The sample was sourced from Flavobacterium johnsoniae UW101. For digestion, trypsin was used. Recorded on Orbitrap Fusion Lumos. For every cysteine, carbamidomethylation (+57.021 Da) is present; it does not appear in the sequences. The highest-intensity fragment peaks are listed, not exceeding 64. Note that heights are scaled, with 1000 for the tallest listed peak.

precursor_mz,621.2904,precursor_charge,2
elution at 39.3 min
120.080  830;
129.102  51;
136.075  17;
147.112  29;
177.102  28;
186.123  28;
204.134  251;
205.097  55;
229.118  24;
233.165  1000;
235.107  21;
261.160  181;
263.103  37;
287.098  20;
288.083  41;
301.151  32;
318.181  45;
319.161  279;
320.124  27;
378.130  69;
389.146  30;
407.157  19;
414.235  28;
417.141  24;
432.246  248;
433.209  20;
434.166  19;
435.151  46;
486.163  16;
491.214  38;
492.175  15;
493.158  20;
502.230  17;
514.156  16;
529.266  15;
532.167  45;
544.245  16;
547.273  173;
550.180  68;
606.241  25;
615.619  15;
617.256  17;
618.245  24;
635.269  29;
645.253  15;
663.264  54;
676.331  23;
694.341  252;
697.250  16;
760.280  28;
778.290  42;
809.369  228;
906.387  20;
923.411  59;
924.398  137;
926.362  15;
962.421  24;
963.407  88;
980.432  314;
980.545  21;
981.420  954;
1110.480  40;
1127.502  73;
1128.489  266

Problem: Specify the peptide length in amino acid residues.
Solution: Peptide length = 11 residues.

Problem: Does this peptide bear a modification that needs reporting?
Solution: Yes, namely deamidation on N4.

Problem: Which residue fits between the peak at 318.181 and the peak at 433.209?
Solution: They sit 115.028 apart, and that matches asparagine (N) with deamidation (residue mass 115.027).

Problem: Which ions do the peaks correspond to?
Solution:
mz,ion
147.11,y(1)
204.13,y(2)
319.16,y(3)
432.25,y(4)
547.27,y(5)
694.34,y(6)
809.37,y(7)
924.40,y(8)
981.42,y(9)
491.21,y(9)++
1128.49,y(10)
261.16,b(2)
318.18,b(3)
433.21,b(4)
923.41,b(8)
129.10,y(1)-H2O
186.12,y(2)-H2O
301.15,y(3)-H2O
414.24,y(4)-H2O
529.27,y(5)-H2O
676.33,y(6)-H2O
963.41,y(9)-H2O
1110.48,y(10)-H2O
906.39,b(8)-NH3
233.17,a(2)
177.10,FG-CO internal
205.10,FG internal
229.12,DL internal
235.11,DF-CO internal
263.10,DF internal
288.08,GN(+0.98)D internal
320.12,FGN(+0.98) internal
378.13,N(+0.98)DF internal
435.15,FGN(+0.98)D internal
493.16,N(+0.98)DFD internal
120.08,immonium F

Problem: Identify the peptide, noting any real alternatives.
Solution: LFGN(+0.98)DFDLDGK
Estimated confidence: 0.98

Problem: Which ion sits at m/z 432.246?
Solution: The ion y(4) gives the peak at m/z 432.246; it corresponds to the last 4 residues (LDGK), charge 1+.

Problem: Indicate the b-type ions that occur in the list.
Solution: b2, b3, b4 and b8.

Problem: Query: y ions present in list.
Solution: y1, y2, y3, y4, y5, y6, y7, y8, y9 and y10.